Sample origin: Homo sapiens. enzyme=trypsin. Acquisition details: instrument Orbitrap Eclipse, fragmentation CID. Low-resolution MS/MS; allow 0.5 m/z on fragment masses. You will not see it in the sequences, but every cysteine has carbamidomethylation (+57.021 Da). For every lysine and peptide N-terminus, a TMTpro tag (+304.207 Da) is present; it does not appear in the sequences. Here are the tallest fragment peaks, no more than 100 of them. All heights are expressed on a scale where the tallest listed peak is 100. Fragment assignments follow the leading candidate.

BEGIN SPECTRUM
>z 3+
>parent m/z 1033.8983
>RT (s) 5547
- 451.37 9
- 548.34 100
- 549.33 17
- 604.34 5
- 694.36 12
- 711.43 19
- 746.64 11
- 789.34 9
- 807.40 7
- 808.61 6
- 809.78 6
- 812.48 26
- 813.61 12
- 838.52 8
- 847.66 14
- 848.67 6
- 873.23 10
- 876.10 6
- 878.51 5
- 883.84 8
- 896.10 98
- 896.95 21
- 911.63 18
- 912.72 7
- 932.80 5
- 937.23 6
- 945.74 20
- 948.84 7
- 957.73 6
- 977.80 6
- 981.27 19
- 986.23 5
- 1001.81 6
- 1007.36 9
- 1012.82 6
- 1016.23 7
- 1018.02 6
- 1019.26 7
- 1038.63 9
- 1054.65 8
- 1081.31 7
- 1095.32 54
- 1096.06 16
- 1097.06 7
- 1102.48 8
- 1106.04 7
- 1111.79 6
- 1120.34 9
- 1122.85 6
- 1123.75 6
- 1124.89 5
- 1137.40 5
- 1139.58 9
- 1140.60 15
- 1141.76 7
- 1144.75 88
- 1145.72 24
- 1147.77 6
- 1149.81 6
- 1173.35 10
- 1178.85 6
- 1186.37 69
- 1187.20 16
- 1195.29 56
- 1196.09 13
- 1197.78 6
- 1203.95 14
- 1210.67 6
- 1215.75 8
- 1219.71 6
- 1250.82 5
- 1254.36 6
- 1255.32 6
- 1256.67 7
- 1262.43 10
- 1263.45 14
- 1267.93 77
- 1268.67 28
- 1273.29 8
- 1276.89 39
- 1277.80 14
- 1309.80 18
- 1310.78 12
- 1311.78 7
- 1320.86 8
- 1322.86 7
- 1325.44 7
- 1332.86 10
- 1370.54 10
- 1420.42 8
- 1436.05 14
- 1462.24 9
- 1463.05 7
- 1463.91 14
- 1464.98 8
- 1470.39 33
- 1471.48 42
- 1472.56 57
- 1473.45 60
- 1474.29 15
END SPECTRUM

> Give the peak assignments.
451.37 -> y1 +K; 548.34 -> y2 +P; 711.43 -> y3 +Y; 812.48 -> y4 +T; 911.63 -> y5 +V; 1210.67 -> y7 +WI; 1309.80 -> y8 +V; 981.27 -> y14++; 1054.65 -> y15++ +F; 1111.79 -> y16++ +N; 1203.95 -> y18++ +IA; 1332.86 -> y20++ +EE; 694.36 -> b3 +MEE; 807.40 -> b4 +I; 878.51 -> b5 +A; 1139.58 -> b7 +NF; 746.64 -> b10++ +PVR; 838.52 -> b12++ +PS; 896.10 -> b13++ +D; 945.74 -> b14++ +V; 1038.63 -> b15++ +W; 1095.32 -> b16++ +I; 1144.75 -> b17++ +V; 1195.29 -> b18++ +T; 1276.89 -> b19++ +Y; 789.34 -> b4-H2O; 1186.37 -> b18-H2O++; 1267.93 -> y19++ or b19-H2O++; 549.33 -> y2 isotope; 813.61 -> y4 isotope; 912.72 -> y5 isotope; 1310.78 -> y8 isotope

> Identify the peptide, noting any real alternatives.
MEEIANFPVRPSDVWIVTYPK [high, 99%]

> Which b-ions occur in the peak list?
b3, b4, b5, b7, b10, b12, b13, b14, b15, b16, b17, b18 and b19.

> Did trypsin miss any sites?
No site was missed.